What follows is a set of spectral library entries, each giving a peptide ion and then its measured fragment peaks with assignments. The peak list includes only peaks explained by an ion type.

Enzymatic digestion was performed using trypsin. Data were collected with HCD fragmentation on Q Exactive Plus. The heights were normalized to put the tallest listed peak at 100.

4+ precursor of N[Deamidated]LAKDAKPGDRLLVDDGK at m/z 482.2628
147.1124=84 (y1)
186.1227=20 (y2-H2O)
187.1076=17 (y2-NH3)
201.1227=100 (a2)
204.1337=58 (y2)
229.1168=24 (b2)
315.1651=19 (int AKD)
319.1601=25 (y3)
395.5457=14 (y11³⁺)
434.1866=13 (y4)
544.2901=15 (y10²⁺)
575.3031=10 (b11-H2O²⁺)
583.8147=11 (y11-H2O²⁺)
592.8158=48 (y11²⁺)
593.3138=52 (y11²⁺ iso1)
614.3152=11 (b6)
749.8905=13 (y14²⁺)
Match probability: 98%

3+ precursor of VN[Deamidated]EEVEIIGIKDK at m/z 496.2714
129.1016=91 (y1-H2O)
130.0855=22 (y1-NH3)
147.1120=34 (y1)
187.1066=22 (a2)
215.1015=27 (b2)
244.1269=10 (y2-H2O)
262.1369=36 (y2)
340.1483=15 (int EEV-H2O)
356.1059=11 (int N[Deamidated]EE-H2O)
358.1587=18 (int EEV)
372.2219=11 (y3-H2O)
374.1170=58 (int N[Deamidated]EE)
390.2328=42 (y3)
414.2289=14 (int GIKD)
455.1748=8 (b4-H2O)
473.1841=24 (b4)
503.3197=10 (y4)
560.3372=100 (y5)
673.4196=65 (y6)
701.2893=10 (b6)
786.5038=35 (y7)
897.5366=10 (y8-H2O)
915.5452=55 (y8)
1014.6162=25 (y9)
1143.6553=9 (y10)
Match probability: 99%

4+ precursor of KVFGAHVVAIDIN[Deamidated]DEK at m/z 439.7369
129.1016=100 (y1-H2O)
130.0856=34 (y1-NH3)
147.1120=47 (y1)
258.1432=31 (y2-H2O)
276.1537=27 (y2)
320.6799=27 (b6²⁺)
370.2137=27 (b7²⁺)
391.1801=14 (y3)
419.7482=21 (b8²⁺)
455.2666=24 (b9²⁺)
486.2636=30 (b5-NH3)
503.2921=6 (b5)
506.2062=51 (y4)
569.3253=7 (b11²⁺)
619.2861=8 (y5)
640.3530=22 (b6)
739.4249=11 (b7)
909.5270=8 (b9)
Match probability: 99%